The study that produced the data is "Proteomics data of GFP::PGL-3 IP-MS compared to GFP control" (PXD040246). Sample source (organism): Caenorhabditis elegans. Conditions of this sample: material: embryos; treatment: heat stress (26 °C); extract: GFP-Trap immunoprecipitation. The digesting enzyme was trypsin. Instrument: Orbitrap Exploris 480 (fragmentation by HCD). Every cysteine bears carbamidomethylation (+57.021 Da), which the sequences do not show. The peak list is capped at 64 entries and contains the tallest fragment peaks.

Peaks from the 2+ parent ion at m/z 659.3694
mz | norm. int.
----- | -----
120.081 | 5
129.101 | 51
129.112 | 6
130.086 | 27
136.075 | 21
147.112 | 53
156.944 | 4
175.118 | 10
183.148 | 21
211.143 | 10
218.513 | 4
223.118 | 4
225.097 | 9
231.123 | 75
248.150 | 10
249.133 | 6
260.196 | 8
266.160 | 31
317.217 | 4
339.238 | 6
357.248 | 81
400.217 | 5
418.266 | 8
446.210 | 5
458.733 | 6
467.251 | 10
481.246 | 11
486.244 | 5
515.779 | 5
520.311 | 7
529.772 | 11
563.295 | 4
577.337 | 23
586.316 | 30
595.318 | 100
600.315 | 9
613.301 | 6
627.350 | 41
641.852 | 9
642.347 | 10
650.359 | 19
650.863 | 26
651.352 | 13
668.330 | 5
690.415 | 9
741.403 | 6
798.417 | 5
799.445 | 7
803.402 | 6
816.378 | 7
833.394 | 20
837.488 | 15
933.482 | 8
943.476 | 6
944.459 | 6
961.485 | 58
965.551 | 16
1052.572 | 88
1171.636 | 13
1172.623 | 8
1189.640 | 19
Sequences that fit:
1) KHSQFIGYPIK: near certain
Mods: none
Elemental formula: C63H96N16O15
Theoretical neutral mass: 1316.7241 Da
Precursor error: +0.1 ppm
Matched intensity: 73%
Protein match: Heat shock protein 90 (hsp-90, Q18688)
Residues: 197-207
Species: Caenorhabditis elegans
Observed mass: 1316.724 Da
Peak identities: 595.318 is y10²⁺ | 1052.572 is y9 | 357.248 is y3 | 961.485 is b8 | 147.112 is y1 | 129.101 is y1-H2O | 266.160 is b2 | 586.316 is b10²⁺ | 130.086 is y1-NH3 | 650.863 is prec-NH3²⁺ | 577.337 is y5 | 136.075 is immonium Y | 183.148 is int(PI-CO) | 1189.640 is y10 | 650.359 is prec-H2O²⁺ | 965.551 is y8 | 837.488 is y7 | 1171.636 is b10 | 481.246 is b4 | 529.772 is b9²⁺ | 248.150 is b2-H2O | 211.143 is int(PI) | 690.415 is y6 | 225.097 is int(HS) | 1172.623 is y10-NH3 | 260.196 is y2 | 520.311 is y4 | 741.403 is b6 | 339.238 is y3-H2O | 944.459 is b8-NH3 | 943.476 is b8-H2O | 249.133 is b2-NH3 | 798.417 is b7 | 120.081 is immonium F